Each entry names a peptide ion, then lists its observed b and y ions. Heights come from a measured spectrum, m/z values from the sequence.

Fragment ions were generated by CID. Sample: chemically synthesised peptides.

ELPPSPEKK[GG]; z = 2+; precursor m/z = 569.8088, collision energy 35
243.134 1.0% = b2
261.156 1.0% = y1
389.251 1.0% = y2
439.735 1.0% = b8^2
448.745 100.0% = y7^2
505.287 1.0% = y8^2
615.346 3.0% = y4
799.431 3.0% = y6
896.484 2.0% = y7

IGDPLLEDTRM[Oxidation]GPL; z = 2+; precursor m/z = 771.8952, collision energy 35
229.155 7.0% = y2
286.176 6.0% = y3
383.193 6.0% = b4
403.197 1.0% = y7^2
433.212 8.0% = y4
467.719 3.0% = y8^2
496.277 30.0% = b5
524.261 9.0% = y9^2
555.793 4.0% = b10^2
580.803 6.0% = y10^2
589.313 20.0% = y5
609.361 48.0% = b6
629.311 95.0% = b11^2
657.822 10.0% = b12^2
686.842 10.0% = y12^2
690.360 48.0% = y6
706.348 100.0% = b13^2
715.353 59.0% = y13^2
738.403 36.0% = b7
805.387 55.0% = y7
853.430 20.0% = b8
934.430 85.0% = y8
954.478 12.0% = b9
1047.514 41.0% = y9
1110.579 21.0% = b10
1160.598 4.0% = y10
1257.651 17.0% = y11
1314.636 14.0% = b12

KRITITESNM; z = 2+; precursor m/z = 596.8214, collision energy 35
264.101 17.0% = y2
285.203 7.6% = b2
351.133 22.6% = y3
357.237 3.8% = b6^2
398.287 7.6% = b3
421.758 15.1% = b7^2
465.274 24.5% = b8^2
480.176 7.6% = y4
499.335 22.6% = b4
522.296 77.3% = b9^2
532.774 9.4% = y9^2
581.224 24.5% = y5
612.419 69.8% = b5
694.308 5.7% = y6
713.467 28.3% = b6
795.355 7.6% = y7
842.509 100.0% = b7
908.439 5.7% = y8
929.541 35.8% = b8
1043.584 13.2% = b9
1064.541 13.2% = y9

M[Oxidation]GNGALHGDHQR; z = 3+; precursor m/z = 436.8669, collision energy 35
205.064 15.4% = b2
220.622 7.7% = y3^2
306.646 15.4% = y5^2
319.107 7.7% = b3
375.176 30.8% = y6^2
376.129 15.4% = b4
467.236 15.4% = y8^2
495.747 100.0% = y9^2
552.768 92.3% = y10^2
581.279 100.0% = y11^2
612.285 15.4% = y5

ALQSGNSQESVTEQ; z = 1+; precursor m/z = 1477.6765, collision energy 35
571.283 2.0% = b6
658.315 4.0% = b7
692.310 2.0% = y6
786.374 9.0% = b8
820.368 10.0% = y7
907.400 4.0% = y8
915.417 33.0% = b9
1002.449 17.0% = b10
1021.443 5.0% = y9
1078.465 11.0% = y10
1101.517 83.0% = b11
1165.497 29.0% = y11
1202.565 32.0% = b12
1293.555 21.0% = y12
1331.607 100.0% = b13
1406.639 4.0% = y13

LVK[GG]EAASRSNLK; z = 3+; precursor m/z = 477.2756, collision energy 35
147.113 1.0% = y1
213.160 4.0% = b2
363.711 1.0% = b6^2
388.225 2.0% = y7^2
407.227 5.0% = b7^2
423.743 9.0% = y8^2
455.298 4.0% = b3
488.265 15.0% = y9^2
584.340 1.0% = b4
585.815 2.0% = b10^2
609.333 100.0% = y10^2
617.373 2.0% = y5
642.357 4.0% = b11^2
658.868 27.0% = y11^2

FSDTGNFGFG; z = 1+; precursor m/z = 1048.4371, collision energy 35
427.198 2.1% = y4
451.182 2.1% = b4
508.204 1.1% = b5
541.241 5.3% = y5
598.262 6.4% = y6
622.247 18.1% = b6
699.310 13.8% = y7
769.315 57.5% = b7
814.337 10.6% = y8
826.337 24.5% = b8
901.369 2.1% = y9
973.405 100.0% = b9

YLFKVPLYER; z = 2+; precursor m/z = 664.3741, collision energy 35
277.155 10.0% = b2
424.223 7.0% = b3
452.766 4.0% = y7^2
467.225 1.0% = y3
512.797 2.0% = b8^2
526.300 24.0% = y8^2
552.318 12.0% = b4
577.318 1.0% = b9^2
580.309 2.0% = y4
582.842 7.0% = y9^2
651.386 37.0% = b5
677.362 100.0% = y5
776.430 48.0% = y6
861.523 1.0% = b7
904.525 16.0% = y7
1051.594 13.0% = y8
1153.629 3.0% = b9

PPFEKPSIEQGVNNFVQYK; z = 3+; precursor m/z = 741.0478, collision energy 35
310.176 18.0% = y2
342.181 4.0% = b3
399.711 1.0% = y6^2
438.235 20.0% = y3
448.747 4.0% = b8^2
456.732 3.0% = y7^2
471.224 14.0% = b4
506.267 2.0% = y8^2
513.269 12.0% = b9^2
534.777 4.0% = y9^2
537.303 25.0% = y4
577.298 13.0% = b10^2
599.319 35.0% = b5
605.809 9.0% = b11^2
655.343 21.0% = b12^2
663.328 3.0% = y11^2
684.372 56.0% = y5
696.372 5.0% = b6
712.364 14.0% = b13^2
719.870 3.0% = y12^2
763.386 1.0% = y13^2
769.386 24.0% = b14^2
783.404 4.0% = b7
798.414 28.0% = y6
811.912 11.0% = y14^2
842.920 27.0% = b15^2
875.960 8.0% = y15^2
892.454 25.0% = b16^2
896.488 20.0% = b8
912.457 100.0% = y7
940.481 9.0% = y16^2
956.484 42.0% = b17^2
1011.526 21.0% = y8
1014.015 29.0% = y17^2
1025.530 24.0% = b9
1038.015 5.0% = b18^2
1062.542 62.0% = y18^2
1068.547 69.0% = y9
1153.589 9.0% = b10
1196.606 19.0% = y10
1210.610 3.0% = b11
1309.679 5.0% = b12
1325.648 6.0% = y11
1622.817 2.0% = y14

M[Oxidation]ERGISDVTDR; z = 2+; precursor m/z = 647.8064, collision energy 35
490.262 100.0% = y4
509.767 26.7% = y9^2
692.321 6.7% = y6
805.405 80.0% = y7
862.427 13.3% = y8
904.419 6.7% = b8
1120.494 40.0% = b10

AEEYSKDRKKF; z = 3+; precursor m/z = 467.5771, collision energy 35
166.086 3.0% = y1
201.087 14.0% = b2
289.692 3.0% = y4^2
294.181 2.0% = y2
330.130 2.0% = b3
412.177 8.0% = b7^2
454.769 5.0% = y7^2
536.301 18.0% = y8^2
554.275 4.0% = b9^2
600.822 100.0% = y9^2
618.323 22.0% = b10^2
665.344 20.0% = y10^2

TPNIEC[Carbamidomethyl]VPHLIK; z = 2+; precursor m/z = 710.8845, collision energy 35
260.197 5.0% = y2
313.151 7.0% = b3
353.734 1.0% = y6^2
373.281 6.0% = y3
426.235 18.0% = b4
433.749 1.0% = y7^2
498.271 3.0% = y8^2
510.340 10.0% = y4
524.748 84.0% = b9^2
554.813 1.0% = y9^2
555.277 16.0% = b5
581.290 34.0% = b10^2
607.393 80.0% = y5
611.834 38.0% = y10^2
637.832 34.0% = b11^2
660.361 46.0% = y11^2
715.308 1.0% = b6
814.376 27.0% = b7
866.492 43.0% = y7
911.429 2.0% = b8
995.534 100.0% = y8
1048.488 11.0% = b9
1108.618 24.0% = y9
1161.572 20.0% = b10
1222.661 14.0% = y10
1274.656 20.0% = b11

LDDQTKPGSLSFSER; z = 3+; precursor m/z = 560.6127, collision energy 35
175.119 3.0% = y1
229.118 13.0% = b2
269.635 1.0% = y4^2
304.162 7.0% = y2
313.151 4.0% = y5^2
344.145 7.0% = b3
351.177 1.0% = b6^2
369.693 3.0% = y6^2
391.194 11.0% = y3
399.703 3.0% = b7^2
413.209 4.0% = y7^2
428.214 4.0% = b8^2
471.730 5.0% = b9^2
472.204 11.0% = b4
490.246 31.0% = y9^2
528.272 19.0% = b10^2
538.262 22.0% = y4
554.293 36.0% = y10^2
573.251 5.0% = b5
604.817 36.0% = y11^2
625.294 22.0% = y5
645.322 4.0% = b12^2
668.846 15.0% = y12^2
688.838 7.0% = b13^2
701.346 6.0% = b6
726.360 100.0% = y13^2
738.378 3.0% = y6
753.360 6.0% = b14^2
783.873 45.0% = y14^2
825.410 1.0% = y7
855.421 1.0% = b8
882.432 3.0% = y8
942.453 2.0% = b9
979.484 4.0% = y9
1055.537 1.0% = b10